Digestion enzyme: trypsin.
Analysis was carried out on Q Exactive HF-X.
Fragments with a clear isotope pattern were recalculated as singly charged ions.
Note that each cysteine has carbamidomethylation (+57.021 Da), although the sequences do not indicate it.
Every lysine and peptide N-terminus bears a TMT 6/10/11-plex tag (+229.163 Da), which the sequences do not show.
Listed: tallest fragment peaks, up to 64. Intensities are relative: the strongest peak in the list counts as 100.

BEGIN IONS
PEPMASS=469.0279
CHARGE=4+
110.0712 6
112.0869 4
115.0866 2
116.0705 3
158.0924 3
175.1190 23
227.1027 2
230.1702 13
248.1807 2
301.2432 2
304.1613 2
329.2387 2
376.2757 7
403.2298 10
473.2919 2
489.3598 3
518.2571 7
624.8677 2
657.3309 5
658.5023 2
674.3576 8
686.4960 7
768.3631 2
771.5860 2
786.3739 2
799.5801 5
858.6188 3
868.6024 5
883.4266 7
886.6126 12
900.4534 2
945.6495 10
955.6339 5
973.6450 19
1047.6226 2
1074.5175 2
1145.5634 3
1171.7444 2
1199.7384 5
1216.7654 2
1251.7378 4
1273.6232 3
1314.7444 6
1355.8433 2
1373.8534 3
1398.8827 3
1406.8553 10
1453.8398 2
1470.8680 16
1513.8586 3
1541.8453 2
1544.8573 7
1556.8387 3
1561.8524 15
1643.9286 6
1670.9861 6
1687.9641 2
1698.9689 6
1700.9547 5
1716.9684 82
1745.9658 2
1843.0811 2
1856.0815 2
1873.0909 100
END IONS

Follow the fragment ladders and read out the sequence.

For precursor m/z 469.0279 and charge 4+: neutral mass 1872.082 Da.

Take water plus a proton (19.018) as the start and read the y series from the C-terminus:
y1 175.1190: +156.1012 = R
y2 304.1613: +129.0423 = E
y3 403.2298: +99.0685 = V
y4 518.2571: +115.0273 = D
y5 674.3576: +156.1005 = R
y7 900.4534: +226.0958 = a gap (could be E + P, in either order)
y9 1074.5175: +174.0641 = perhaps S + S
y11 1544.8573: +470.3398 = a gap (could be K(+229.16) + L/I, in either order)
Remaining mass between the last y ion and MH+: 328.23 = V with the terminal +229.16

b-ion ladder, read starting at the N-terminus, from a single proton (1.007):
b1 329.2387: +328.2314 = V with the terminal +229.16
b2 686.4960: +357.2573 = K(+229.16)
b3 799.5801: +113.0841 = L/I
b4 886.6126: +87.0325 = S
b5 973.6450: +87.0324 = S
b7 1199.7384: +226.0934 = a gap (could be E + P, in either order)
b8 1355.8433: +156.1049 = R
b9 1470.8680: +115.0247 = D
b11 1698.9689: +228.1009 = a gap (could be D + L/I, or E + V, or M + P, or N + N, in either order)
From the last b ion up to MH+ less water: 156.11 = R

These steps get as far as VKLSS[226.0934 Da]RDVER, leaving the gaps open. Each L may be isoleucine.

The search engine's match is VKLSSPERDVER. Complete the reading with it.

- PE: calculated 226.095, observed 226.0934
Peptide mass: 1872.083 Da (calculated).

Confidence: 99%
Fragment matches: y1 (175.1190) | y2 (304.1613) | y3 (403.2298) | y4 (518.2571) | y5 (674.3576) | y7 (900.4534) | y9 (1074.5175) | y11 (1544.8573) | b1 (329.2387) | b2 (686.4960) | b3 (799.5801) | b4 (886.6126) | b5 (973.6450) | b7 (1199.7384) | b8 (1355.8433) | b9 (1470.8680) | b11 (1698.9689) | y1-NH3 (158.0924) | y5-NH3 (657.3309) | y6-NH3 (786.3739) | y7-NH3 (883.4266) | b4-H2O (868.6024) | b5-H2O (955.6339) | b9-NH3 (1453.8398) | a1 (301.2432) | a2 (658.5023) | a3 (771.5860) | a4 (858.6188) | a5 (945.6495) | a7 (1171.7444) | a11 (1670.9861) | precursor (1873.0909) | imm(R-NH3) (112.0869) | tag ion (230.1702)